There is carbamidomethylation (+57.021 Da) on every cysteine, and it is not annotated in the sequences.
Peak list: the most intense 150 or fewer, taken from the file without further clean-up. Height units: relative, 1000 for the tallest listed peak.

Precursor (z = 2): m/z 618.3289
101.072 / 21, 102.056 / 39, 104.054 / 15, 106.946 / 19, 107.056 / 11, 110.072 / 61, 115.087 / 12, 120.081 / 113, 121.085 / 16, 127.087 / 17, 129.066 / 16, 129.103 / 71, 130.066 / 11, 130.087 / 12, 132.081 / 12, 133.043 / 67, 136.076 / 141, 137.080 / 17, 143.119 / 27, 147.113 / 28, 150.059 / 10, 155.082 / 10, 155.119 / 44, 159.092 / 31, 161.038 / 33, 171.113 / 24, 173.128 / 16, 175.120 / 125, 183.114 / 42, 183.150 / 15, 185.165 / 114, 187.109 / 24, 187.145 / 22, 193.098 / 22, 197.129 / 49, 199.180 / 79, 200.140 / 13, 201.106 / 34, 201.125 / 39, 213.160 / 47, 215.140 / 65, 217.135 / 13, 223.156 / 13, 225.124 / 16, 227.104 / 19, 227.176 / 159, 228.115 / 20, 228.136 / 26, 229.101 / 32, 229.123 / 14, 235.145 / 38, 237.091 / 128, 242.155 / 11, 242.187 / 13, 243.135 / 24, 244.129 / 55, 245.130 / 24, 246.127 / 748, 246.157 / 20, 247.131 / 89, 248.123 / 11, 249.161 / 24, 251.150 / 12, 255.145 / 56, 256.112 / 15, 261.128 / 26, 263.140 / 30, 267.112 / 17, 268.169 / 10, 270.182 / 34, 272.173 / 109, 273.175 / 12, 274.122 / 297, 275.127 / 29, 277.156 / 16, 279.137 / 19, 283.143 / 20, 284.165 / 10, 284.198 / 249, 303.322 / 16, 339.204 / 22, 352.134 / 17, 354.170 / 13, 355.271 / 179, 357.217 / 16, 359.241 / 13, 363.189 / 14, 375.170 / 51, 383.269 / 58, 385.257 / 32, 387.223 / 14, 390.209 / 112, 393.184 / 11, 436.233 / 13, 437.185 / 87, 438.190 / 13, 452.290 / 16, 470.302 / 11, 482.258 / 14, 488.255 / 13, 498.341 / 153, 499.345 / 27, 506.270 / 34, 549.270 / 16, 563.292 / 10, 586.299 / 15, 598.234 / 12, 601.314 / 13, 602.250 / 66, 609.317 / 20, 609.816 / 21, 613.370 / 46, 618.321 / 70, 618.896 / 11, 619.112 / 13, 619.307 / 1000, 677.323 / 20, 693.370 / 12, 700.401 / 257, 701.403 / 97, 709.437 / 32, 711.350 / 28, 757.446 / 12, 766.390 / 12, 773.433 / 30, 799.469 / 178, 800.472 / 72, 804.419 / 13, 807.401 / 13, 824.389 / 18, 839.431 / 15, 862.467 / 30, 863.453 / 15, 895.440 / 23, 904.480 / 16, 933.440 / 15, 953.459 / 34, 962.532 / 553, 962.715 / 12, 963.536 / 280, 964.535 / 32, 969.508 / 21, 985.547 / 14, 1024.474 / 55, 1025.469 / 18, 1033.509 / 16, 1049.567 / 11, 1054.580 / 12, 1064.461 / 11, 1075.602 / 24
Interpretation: CIYVSDILPR, firm, 99%
PTMs: only the fixed ones | Formula: C55H90N14O16S | Monoisotopic mass: 1234.6380 Da | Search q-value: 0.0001 | Measured neutral mass: 1234.643 Da | Order not fixed by the main ion series: C1-I2
Explained peaks:
246.127 a2
962.532 y8
274.122 b2
963.536 y8 isotope
700.401 y6
799.469 y7
227.176 internal IL
498.341 y4
136.076 imm. Y
175.120 y1
272.173 y2
701.403 y6 isotope
247.131 a2 isotope
437.185 b3
199.180 internal IL-CO
800.472 y7 isotope
133.043 a1
255.145 y2-NH3
613.370 y5
235.145 internal YV-CO
964.535 y8 2nd isotope
385.257 y3
263.140 internal YV
275.127 b2 isotope
499.345 y4 isotope
249.161 internal IY-CO
187.109 internal VS
609.816 precursor-NH3(2+)
609.317 precursor-H2O(2+)
137.080 imm. Y isotope
277.156 internal IY
256.112 b2-H2O
438.190 b3 isotope
273.175 y2 isotope

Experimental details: Digestion was done with trypsin. For these spectra the fragmentation method was HCD.